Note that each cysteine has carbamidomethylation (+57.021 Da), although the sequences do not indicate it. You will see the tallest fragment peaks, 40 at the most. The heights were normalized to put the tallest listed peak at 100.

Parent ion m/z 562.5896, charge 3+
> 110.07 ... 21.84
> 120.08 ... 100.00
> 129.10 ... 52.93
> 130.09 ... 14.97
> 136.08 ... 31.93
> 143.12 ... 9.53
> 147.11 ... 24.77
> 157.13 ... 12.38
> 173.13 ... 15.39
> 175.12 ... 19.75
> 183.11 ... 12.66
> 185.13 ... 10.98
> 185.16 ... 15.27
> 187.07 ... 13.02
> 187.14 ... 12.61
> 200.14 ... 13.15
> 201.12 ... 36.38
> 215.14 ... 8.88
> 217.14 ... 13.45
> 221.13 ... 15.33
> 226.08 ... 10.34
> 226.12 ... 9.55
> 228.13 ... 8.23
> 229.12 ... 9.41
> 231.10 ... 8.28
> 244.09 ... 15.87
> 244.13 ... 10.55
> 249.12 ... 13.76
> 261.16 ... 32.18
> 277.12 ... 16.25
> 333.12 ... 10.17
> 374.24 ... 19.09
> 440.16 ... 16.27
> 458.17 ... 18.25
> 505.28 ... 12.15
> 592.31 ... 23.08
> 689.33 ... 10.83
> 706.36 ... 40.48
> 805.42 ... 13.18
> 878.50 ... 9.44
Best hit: ENMTFEEVNSMLNK, probability 99%
Modifications: none; Elemental formula: C70H112N18O26S2; Calculated mass: 1684.7437 Da; Explained intensity: 68%; Bond coverage: 8 of 13; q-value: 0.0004; Observed mass: 1684.747 Da; Order taken from the database: E1-N2, M3-E7
Peaks accounted for: 147.11 y1, 261.16 y2, 374.24 y3, 505.28 y4, 592.31 y5, 706.36 y6, 805.42 y7, 244.09 b2, 129.10 y1-H2O, 130.09 y1-NH3, 244.13 y2-NH3, 689.33 y6-NH3, 226.08 b2-H2O, 458.17 b4-H2O, 200.14 int LN-CO, 201.12 int EV-CO, 221.13 int TF-CO, 228.13 int LN, 229.12 int EV, 249.12 int TF, 277.12 int FE, 333.12 int NSM, 120.08 imm F

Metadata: The peptides come from proteins digested with trypsin. MS instrument: Orbitrap Exploris 480 | fragmentation: HCD.